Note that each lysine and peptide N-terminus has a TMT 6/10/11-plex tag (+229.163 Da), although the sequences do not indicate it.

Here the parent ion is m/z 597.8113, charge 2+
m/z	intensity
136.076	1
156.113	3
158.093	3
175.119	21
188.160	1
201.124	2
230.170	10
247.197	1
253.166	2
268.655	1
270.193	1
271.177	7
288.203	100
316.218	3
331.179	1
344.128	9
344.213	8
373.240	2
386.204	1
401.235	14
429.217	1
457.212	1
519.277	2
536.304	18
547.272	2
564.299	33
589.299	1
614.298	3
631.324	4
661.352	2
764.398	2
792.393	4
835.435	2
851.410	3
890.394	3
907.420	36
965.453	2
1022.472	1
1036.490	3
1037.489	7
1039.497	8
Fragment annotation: y1 +R (175.119) | y2 +I (288.203) | y5 +PMD (631.324) | y7 +GY (851.410) | b1 +N (344.213) | b2 +G (401.235) | b3 +Y (564.299) | b4 +P (661.352) | b5 +M (792.393) | b6 +D (907.420) | y1-NH3 (158.093) | y2-H2O (270.193) | y2-NH3 (271.177) | y3-NH3 (386.204) | y5-NH3 (614.298) | b3-NH3 (547.272) | b6-NH3 (890.394) | a1 (316.218) | a2 (373.240) | a3 (536.304) | a5 (764.398) | prec-NH3++ (589.299) | internal PMD (344.128) | internal PMDI (457.212) | immonium Y (136.076) | intact tag (230.170)
Ranked matches:
- NGYPMDIR (confident)
PTMs: only the fixed ones
Chemical formula: C49[13C]4H84N13[15N]O15S
Calculated mass: 1193.6066 Da
Precursor mass error: +1.2 ppm
Intensity explained: 89%
Backbone bonds with an ion: 7 of 7
Protein match: Aconitate hydratase, mitochondrial (mAcon1, Q9VIE8)
Protein positions: 379-386
Neutral mass: 1193.608 Da
Order not shown by the fragments: none

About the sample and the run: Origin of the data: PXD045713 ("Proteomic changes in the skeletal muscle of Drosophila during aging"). Sample: Drosophila melanogaster. The study asks how the skeletal muscle proteome of Drosophila changes with age, as part of work on the ubiquitin-conjugating enzyme UBE2D/eff in proteostasis. Thoraces from young (1-week) and old (8-week) male w1118 flies (5 biological replicates each) were TMT-labelled, pooled and fractionated, so every run holds all samples. The sample: run type: fraction series; strain: w1118; material: thorax (skeletal muscle), male; mixed conditions: age 1 week and 8 weeks; fraction: 15. The peptides result from digestion with trypsin. Run on Orbitrap Fusion, fragmented with HCD.